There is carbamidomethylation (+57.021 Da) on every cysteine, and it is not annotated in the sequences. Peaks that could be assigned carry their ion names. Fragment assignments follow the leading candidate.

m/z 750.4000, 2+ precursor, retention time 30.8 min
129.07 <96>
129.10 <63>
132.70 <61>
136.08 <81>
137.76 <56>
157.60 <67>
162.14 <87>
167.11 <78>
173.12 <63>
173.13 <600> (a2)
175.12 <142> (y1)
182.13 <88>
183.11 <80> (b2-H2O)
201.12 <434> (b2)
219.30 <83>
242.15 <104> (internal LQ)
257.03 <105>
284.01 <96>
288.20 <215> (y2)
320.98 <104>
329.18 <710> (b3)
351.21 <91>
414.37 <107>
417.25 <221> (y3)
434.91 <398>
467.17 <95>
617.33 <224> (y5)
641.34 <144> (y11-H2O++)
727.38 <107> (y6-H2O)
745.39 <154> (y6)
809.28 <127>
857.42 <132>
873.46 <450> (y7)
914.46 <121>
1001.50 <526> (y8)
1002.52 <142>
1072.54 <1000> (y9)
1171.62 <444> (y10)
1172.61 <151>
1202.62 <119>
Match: SLQVAQQQAEELR, almost certain, 99%
Chemical formula: C62H106N20O23
Calculated monoisotopic mass: 1498.7740 Da
Matched intensity: 68%
From protein: Rootletin (CROCC, Q5TZA2)
Location: 611-623
Observed mass: 1498.785 Da
Residues the ladder does not order: S1-L2, A9-E10

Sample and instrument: The analysed material came from Homo sapiens. The technique used to fragment the peptides was HCD.